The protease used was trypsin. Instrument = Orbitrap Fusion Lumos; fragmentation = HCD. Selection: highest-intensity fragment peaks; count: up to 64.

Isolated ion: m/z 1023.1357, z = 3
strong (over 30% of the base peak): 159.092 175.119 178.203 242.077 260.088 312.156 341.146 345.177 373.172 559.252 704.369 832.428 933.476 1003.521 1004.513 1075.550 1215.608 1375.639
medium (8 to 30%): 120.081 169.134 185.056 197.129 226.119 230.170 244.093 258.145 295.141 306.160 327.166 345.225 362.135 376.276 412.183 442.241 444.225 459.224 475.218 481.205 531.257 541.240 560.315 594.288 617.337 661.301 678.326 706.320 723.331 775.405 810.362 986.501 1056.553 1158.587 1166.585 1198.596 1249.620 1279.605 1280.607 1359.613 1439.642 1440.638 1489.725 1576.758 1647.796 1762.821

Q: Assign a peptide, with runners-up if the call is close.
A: DSGLWFPVDPGADASLC[+57.0215]GM[+15.9949]AATGASGTNAVR
How sure: 0.98

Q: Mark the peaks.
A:
120.081 → immonium F
159.092 → immonium W
169.134 → internal PV-CO
175.119 → y1
185.056 → b2-H2O
197.129 → internal PV
226.119 → internal PGA
242.077 → b3-H2O
244.093 → internal GAD
258.145 → internal SGL
260.088 → b3
312.156 → internal PVD
341.146 → internal DPGA
345.177 → a4
345.225 → y3
373.172 → b4
412.183 → internal PGADA
442.241 → y4-NH3
444.225 → internal SGLW
459.224 → internal FPVD
531.257 → a5
541.240 → b5-H2O
559.252 → b5
560.315 → y5
617.337 → y6
678.326 → a6
704.369 → y7
706.320 → b6
775.405 → y8
832.428 → y9
933.476 → y10
986.501 → y11-H2O
1004.513 → y11
1075.550 → y12
1158.587 → y13-CH4SO
1215.608 → y14-CH4SO
1279.605 → y14
1280.607 → y14 iso1
1375.639 → y15-CH4SO
1439.642 → y15
1440.638 → y15 iso1

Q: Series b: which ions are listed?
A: b3, b4, b5 and b6.

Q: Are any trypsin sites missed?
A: No, none.